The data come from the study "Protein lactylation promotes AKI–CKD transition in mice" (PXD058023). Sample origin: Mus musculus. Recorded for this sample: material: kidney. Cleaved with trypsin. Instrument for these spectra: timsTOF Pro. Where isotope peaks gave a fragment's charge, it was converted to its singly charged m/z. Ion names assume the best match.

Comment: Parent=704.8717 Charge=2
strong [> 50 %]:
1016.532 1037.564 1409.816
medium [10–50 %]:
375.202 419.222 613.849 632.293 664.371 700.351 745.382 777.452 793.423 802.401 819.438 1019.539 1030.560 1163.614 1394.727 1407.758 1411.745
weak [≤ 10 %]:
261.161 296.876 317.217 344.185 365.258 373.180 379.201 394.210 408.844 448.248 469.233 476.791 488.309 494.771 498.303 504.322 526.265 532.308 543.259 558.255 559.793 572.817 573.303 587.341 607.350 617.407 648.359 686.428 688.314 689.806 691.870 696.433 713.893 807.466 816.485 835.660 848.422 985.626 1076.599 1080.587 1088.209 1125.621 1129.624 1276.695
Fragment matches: 607.350 = y4, 664.371 = y5, 777.452 = y6, 1037.564 = y8, 469.233 = b4, 632.293 = b5, 745.382 = b6, 802.401 = b7, 1016.532 = b8, 1163.614 = b9, 1276.695 = b10, 375.202 = y3-H2O, 573.303 = b9-H2O²⁺, 344.185 = a3
Best hit: LEEPYLGK(hib)FLN
Assignment confidence: good, 90%
PTMs: hydroxyisobutyrylation on K8; Monoisotopic mass: 1407.7286 Da; Error: +0.2 ppm; Intensity explained: 34%; Bond coverage: 8 of 10; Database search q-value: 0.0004; Measured neutral mass: 1407.729 Da; Order taken from the database: L1-E3